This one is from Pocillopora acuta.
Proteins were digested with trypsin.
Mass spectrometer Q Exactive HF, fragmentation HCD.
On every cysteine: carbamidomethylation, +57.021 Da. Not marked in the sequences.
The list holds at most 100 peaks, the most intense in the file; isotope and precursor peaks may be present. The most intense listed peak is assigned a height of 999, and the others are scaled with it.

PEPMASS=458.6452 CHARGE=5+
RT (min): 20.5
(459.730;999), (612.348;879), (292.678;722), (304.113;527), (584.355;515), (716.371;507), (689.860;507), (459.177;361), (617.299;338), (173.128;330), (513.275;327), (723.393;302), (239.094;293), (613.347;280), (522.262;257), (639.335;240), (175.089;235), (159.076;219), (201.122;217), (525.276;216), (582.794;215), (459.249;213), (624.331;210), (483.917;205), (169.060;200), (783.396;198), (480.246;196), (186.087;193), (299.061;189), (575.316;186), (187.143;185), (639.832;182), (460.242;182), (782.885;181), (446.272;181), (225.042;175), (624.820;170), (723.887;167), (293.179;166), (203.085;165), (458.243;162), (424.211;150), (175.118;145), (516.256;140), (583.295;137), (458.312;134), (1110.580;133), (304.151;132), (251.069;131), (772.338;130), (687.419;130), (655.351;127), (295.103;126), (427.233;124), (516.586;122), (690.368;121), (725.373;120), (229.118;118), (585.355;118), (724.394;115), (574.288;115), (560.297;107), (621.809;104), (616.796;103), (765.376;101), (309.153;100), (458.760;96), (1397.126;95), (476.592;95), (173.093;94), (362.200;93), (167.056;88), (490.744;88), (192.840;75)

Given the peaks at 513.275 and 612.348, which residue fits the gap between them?
The separation is 99.073, consistent with valine (V) at residue mass 99.068.

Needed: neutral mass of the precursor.
2288.190 Da = 5 × (m/z − 1.00728).

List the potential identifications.
AIRDGVIDATIDHEKGHVQSK
Estimated confidence: confident

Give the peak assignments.
y3-NH3++ = 173.09, y3+ = 362.20, y13+++ = 483.92, b5+ = 513.28, y14+++ = 522.26, y9++ = 525.28, y10-NH3++ = 574.29, y10++ = 582.79, y10++ isotope = 583.30, b6+ = 612.35, b6+ isotope = 613.35, y11++ = 639.34, y11++ isotope = 639.83, y6+ = 655.35, y12++ = 689.86, y12++ isotope = 690.37, y13-H2O++ = 716.37, y13++ = 725.37, y14++ = 782.89

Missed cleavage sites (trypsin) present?
Missed after R3 and K15; count 2.

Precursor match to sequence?
Calculation gives m/z 458.6447, hence an error of +1.0 ppm.